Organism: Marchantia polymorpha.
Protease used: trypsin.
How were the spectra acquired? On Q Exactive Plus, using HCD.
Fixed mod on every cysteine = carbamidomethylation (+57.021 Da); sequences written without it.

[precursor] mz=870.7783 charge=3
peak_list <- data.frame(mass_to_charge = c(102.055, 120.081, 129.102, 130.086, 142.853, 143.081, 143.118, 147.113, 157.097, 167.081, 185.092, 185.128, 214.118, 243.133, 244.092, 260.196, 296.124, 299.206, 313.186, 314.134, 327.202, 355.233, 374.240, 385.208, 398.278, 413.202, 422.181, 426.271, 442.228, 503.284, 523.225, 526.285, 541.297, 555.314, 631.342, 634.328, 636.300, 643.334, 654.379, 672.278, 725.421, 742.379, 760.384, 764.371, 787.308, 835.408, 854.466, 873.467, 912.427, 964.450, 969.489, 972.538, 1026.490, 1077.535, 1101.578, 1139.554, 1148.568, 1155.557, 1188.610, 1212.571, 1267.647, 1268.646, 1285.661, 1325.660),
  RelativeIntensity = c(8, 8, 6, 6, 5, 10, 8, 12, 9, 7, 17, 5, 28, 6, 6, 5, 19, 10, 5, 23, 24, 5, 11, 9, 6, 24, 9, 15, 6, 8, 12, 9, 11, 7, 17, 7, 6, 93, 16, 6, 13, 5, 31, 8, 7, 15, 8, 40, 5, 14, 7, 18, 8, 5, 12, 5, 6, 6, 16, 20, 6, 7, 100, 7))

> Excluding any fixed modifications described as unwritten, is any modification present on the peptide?
Modifications to report: none.

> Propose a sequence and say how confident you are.
1) AAALVDLAEDGEGIPSEVLEQENLK | 99%

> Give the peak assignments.
147.11 (y_1); 260.20 (y_2); 374.24 (y_3); 503.28 (y_4); 631.34 (y_5); 760.38 (y_6); 873.47 (y_7); 972.54 (y_8); 1101.58 (y_9); 1188.61 (y_10); 1285.66 (y_11); 643.33 (y_11 2+); 143.08 (b_2); 214.12 (b_3); 327.20 (b_4); 426.27 (b_5); 541.30 (b_6); 654.38 (b_7); 725.42 (b_8); 854.47 (b_9); 969.49 (b_10); 1155.56 (b_12); 1212.57 (b_13); 1325.66 (b_14); 129.10 (y_1-H2O); 130.09 (y_1-NH3); 742.38 (y_6-H2O); 1267.65 (y_11-H2O); 1268.65 (y_11-NH3); 634.33 (y_11-H2O 2+); 299.21 (a_4); 398.28 (a_5); 157.10 (PS-CO internal); 167.08 (PS-H2O internal); 185.09 (PS internal); 185.13 (AL internal); 244.09 (EN internal); 296.12 (PSE-H2O internal); 314.13 (PSE internal); 355.23 (AALV internal); 413.20 (PSEV internal); 526.29 (PSEVL internal); 102.06 (Imm-E)
Another precursor seems to contribute: LEQSNALFEGSDVAALEAQLTCSR/3 at m/z 870.42, with 243.13 (b_2); 422.18 (y_3); 764.37 (y_6); 835.41 (y_7); 964.45 (y_8); 1077.54 (y_9); 1148.57 (y_10)